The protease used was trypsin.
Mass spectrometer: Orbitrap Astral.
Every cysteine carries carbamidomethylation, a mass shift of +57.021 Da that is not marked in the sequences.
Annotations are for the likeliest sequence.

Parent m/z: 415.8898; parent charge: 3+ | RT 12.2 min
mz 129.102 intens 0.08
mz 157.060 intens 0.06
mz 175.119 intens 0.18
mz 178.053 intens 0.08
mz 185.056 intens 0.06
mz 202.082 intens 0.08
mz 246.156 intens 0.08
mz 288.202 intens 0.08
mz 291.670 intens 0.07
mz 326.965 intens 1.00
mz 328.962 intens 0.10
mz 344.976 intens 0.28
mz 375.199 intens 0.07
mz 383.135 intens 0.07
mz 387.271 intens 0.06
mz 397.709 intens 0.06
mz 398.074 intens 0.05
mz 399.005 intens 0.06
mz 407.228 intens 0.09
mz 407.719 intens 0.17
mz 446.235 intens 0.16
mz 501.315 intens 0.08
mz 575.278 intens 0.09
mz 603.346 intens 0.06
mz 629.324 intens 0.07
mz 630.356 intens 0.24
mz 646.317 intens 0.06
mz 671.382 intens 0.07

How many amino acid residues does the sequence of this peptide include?
Number of residues: 11.

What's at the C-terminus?
Residue: arginine (R).

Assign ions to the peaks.
| m/z | ion |
|---|---|
| 175.119 | y_1 +R |
| 246.156 | y_2 +A |
| 375.199 | y_3 +E |
| 446.235 | y_4 +A |
| 575.278 | y_5 +E |
| 646.317 | y_6 +A |
| 671.382 | b_6 |
| 291.670 | b_5-H2O++ |

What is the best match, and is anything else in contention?
1. TRLTQAEAEAR (very strong, 99%)

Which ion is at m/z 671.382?
Peak at m/z 671.382, assigned b_6: the first 6 residues (TRLTQA), charge 1+.

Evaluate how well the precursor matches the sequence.
The theoretical value, m/z 415.8897, yields a relative error of +0.2 ppm.

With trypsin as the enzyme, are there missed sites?
Cleavage did not occur after R2; the total is 1.

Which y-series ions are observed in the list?
y1, y2, y3, y4, y5 and y6.